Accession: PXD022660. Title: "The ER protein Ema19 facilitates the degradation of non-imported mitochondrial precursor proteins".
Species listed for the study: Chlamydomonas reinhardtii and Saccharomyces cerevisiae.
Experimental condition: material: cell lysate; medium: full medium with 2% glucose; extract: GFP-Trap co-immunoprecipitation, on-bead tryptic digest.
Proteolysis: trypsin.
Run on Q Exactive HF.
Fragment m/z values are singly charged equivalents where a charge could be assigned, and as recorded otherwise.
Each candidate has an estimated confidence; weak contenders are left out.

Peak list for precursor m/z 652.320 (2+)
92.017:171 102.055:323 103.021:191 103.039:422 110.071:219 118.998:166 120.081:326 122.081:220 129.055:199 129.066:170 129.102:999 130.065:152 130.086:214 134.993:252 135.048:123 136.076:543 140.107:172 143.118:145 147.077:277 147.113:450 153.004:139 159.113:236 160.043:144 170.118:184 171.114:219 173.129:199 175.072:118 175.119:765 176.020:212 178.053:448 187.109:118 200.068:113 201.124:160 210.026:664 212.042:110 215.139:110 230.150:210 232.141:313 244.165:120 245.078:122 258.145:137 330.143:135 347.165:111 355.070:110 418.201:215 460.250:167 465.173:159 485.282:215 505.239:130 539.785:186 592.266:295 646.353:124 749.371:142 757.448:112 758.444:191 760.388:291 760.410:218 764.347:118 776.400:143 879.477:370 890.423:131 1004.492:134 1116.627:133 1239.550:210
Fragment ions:
147.11	y1+
760.41	y7+
1004.49	y9+
171.11	b2+
129.10	y1-H2O+
130.09	y1-NH3+
258.15	y2-H2O+
143.12	a2+
102.06	immonium E
Likeliest peptide: LGEDEGNTVLEK (0.90)
Modifications: none
Elemental formula: C54H90N14O23
Theoretical neutral mass: 1302.6303 Da
Explained intensity: 19%
Bond coverage: 4 of 11
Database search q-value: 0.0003
Source protein: SWI/SNF global transcription activator complex subunit SWP82 (SWP82, P43554)
Residues: 2-13
Organism: Saccharomyces cerevisiae
Order not shown by the fragments: L1-G2, D4-E5, G6-E11